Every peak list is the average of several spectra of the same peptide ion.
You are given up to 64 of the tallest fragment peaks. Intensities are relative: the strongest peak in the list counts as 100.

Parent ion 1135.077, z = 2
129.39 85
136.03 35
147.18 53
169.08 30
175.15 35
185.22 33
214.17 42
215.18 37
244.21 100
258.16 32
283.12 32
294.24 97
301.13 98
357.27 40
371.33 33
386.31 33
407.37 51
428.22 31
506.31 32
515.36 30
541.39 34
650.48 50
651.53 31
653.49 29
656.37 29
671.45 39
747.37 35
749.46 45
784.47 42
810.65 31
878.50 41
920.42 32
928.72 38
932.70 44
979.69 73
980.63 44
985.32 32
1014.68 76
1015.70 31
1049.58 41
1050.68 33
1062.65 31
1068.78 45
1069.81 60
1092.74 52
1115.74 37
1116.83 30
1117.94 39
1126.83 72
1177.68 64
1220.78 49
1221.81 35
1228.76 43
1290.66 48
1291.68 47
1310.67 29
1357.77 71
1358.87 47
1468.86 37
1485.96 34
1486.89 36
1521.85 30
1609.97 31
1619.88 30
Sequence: DQGIQEIQHQITEVNEIFK (confident, 99%)
Modifications: none | Chemical formula: C99H157N27O34 | Intensity explained: 53% | Cleavages seen: 15 of 18 | Stretches of unproven order: D1-Q2, Q5-E6, N15-E16
Peak assignments:
- y1, 147.18
- b2, 244.21
- y2, 294.24
- b3, 301.13
- a4, 386.31
- y3, 407.37
- y5, 650.48
- b6-H2O, 653.49
- b6, 671.45
- y6, 749.46
- b7, 784.47
- b14++, 810.65
- y7, 878.50
- y15++, 928.72
- y8, 979.69
- y8 isotope, 980.63
- y16++, 985.32
- b9, 1049.58
- b9 isotope, 1050.68
- y9, 1092.74
- b10, 1177.68
- y10, 1220.78
- y10 isotope, 1221.81
- b11, 1290.66
- b11 isotope, 1291.68
- y11, 1357.77
- y11 isotope, 1358.87
- y12, 1485.96
- y12 isotope, 1486.89
- b14, 1619.88

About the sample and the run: Organism: Zea mays. Fragmentation: HCD. Fragments were measured at unit resolution, so match them within 0.5 m/z.